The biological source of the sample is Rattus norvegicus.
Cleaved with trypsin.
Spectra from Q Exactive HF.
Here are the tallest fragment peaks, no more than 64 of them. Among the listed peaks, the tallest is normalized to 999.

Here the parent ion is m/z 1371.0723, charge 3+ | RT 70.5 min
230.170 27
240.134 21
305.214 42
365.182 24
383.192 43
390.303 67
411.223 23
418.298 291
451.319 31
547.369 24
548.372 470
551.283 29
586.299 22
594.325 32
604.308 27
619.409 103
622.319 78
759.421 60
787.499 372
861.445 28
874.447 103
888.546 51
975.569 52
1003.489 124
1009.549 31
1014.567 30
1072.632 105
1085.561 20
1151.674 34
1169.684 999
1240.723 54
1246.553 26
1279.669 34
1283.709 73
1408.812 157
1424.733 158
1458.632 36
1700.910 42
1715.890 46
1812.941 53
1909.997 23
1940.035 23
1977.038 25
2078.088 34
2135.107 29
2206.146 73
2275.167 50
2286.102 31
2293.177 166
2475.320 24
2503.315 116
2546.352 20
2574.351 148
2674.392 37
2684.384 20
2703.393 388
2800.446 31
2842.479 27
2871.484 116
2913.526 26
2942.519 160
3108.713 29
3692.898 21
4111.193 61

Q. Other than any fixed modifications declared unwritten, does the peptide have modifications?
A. Reportable modification: yes; a TMTpro tag on the N-terminus and a TMTpro tag on K36.

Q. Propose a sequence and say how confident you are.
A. [+304.2071]-LPEDDEPPARPPPPPPAGASPLAEPAAPPSTPAAPK[+304.2071] - very high, 99%

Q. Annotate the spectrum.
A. y1 at 451.319 | y2 at 548.372 | y3 at 619.409 | y5 at 787.499 | y6 at 888.546 | y7 at 975.569 | y8 at 1072.632 | y9 at 1169.684 | y10 at 1240.723 | y12 at 1408.812 | y30 at 3108.713 | b1 at 418.298 | b4 at 759.421 | b5 at 874.447 | b6 at 1003.489 | b10 at 1424.733 | b13 at 1715.890 | b14 at 1812.941 | b15 at 1909.997 | b17 at 2078.088 | b18 at 2135.107 | b19 at 2206.146 | b20 at 2293.177 | b22 at 2503.315 | b23 at 2574.351 | b24 at 2703.393 | b25 at 2800.446 | b26 at 2871.484 | b27 at 2942.519 | y9-H2O at 1151.674 | b20-H2O at 2275.167 | a1 at 390.303 | a22 at 2475.320 | a23 at 2546.352 | prec at 4111.193 | internal PAA at 240.134 | internal PPST at 383.192 | internal PLAE at 411.223 | internal PPSTPA at 551.283 | cleaved tag at 305.214

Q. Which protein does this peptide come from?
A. Reticulon-4 (Rtn4, Q9JK11), residues 130 to 165.

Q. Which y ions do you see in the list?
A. y1, y2, y3, y5, y6, y7, y8, y9, y10, y12 and y30.

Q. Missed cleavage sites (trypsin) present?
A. No site was missed.

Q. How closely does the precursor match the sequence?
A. Since the calculated m/z is 1371.0714, the error works out to +0.7 ppm.